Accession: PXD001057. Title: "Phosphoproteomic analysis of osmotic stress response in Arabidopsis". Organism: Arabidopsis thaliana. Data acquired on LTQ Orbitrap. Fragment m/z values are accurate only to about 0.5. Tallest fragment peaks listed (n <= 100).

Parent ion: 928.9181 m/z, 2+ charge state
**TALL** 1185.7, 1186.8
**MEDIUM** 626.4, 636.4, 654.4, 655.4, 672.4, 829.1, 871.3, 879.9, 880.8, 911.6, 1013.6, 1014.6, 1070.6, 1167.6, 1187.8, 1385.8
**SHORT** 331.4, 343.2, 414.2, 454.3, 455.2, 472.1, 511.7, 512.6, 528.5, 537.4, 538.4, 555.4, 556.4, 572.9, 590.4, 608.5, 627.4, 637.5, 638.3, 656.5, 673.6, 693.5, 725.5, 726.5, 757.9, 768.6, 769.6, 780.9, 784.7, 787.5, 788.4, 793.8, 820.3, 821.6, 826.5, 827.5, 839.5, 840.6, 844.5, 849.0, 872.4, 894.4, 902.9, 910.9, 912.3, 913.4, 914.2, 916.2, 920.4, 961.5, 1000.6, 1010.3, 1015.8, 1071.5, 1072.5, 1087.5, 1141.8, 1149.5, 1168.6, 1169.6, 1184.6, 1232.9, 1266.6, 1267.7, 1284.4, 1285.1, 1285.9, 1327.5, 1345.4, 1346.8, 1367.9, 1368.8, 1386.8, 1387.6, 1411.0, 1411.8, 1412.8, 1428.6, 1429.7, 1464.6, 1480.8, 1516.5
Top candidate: TVAAETVN[Deamidated]GSSNVNT[Phospho]PSK
Confidence: 90%
Lower-ranked matches: none in contention
Calculated mass: 1855.8201 Da; Share of listed intensity explained: 44%; Precursor neutral mass: 1855.822 Da
Assigned peaks: y3 = 331.4, b5-H2O = 454.3, b5-H2O M+1 = 455.2, y5-H3PO4 = 528.5, b6-H2O = 555.4, y5 = 626.4, b7-H2O = 654.4, b7-H2O M+1 = 655.4, b7 = 672.4, b7 M+1 = 673.6, y6 = 725.5, b8 = 787.5, b8 M+1 = 788.4, y7-H2O = 821.6, b9-H2O = 826.5, y16²⁺ = 829.1, y7 = 839.5, b9 = 844.5, b11-H2O = 1000.6, y9 = 1013.6, y10 = 1070.6, y10 M+1 = 1071.5, y11-H2O = 1167.6, y11 = 1185.7, y12-H2O = 1266.6, y13-NH3 = 1368.8, y13 = 1385.8, y13 M+1 = 1386.8